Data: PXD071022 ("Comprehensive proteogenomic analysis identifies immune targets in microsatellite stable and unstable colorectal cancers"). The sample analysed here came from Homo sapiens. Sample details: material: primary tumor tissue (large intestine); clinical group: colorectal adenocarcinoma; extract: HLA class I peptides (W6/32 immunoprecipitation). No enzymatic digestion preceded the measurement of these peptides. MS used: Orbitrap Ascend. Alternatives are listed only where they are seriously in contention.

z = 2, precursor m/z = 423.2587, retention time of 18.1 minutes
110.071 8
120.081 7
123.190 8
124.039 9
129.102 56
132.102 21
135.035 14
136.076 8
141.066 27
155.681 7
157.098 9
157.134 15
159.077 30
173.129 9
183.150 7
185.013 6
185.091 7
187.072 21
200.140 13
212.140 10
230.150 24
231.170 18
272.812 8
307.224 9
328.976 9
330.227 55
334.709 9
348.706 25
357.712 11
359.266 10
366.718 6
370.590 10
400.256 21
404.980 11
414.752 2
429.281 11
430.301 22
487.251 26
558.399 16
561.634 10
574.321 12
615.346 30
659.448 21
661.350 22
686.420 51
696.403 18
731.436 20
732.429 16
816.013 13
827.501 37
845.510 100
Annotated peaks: 132.102 is y_1, 159.077 is a_2, 187.072 is b_2, 231.170 is y_2, 330.227 is y_6(2+), 348.706 is b_7-H2O(2+), 357.712 is b_7(2+), 359.266 is y_3, 429.281 is TKAK internal, 430.301 is y_4, 487.251 is b_5, 558.399 is y_5, 615.346 is b_6, 659.448 is y_6, 696.403 is b_7-H2O, 845.510 is precursor
Sequence: GETKAKVL
Certainty: 99%
Mods: none; Molecular formula: C37H68N10O12; Calculated mass: 844.5018 Da; Precursor error: +1.2 ppm; Share of listed intensity explained: 46%; Cleavages seen: 6 of 7; From protein: C-1-tetrahydrofolate synthase, cytoplasmic (MTHFD1, P11586); Taxon: Homo sapiens; Neutral mass: 844.503 Da; Residues the ladder does not order: G1-E2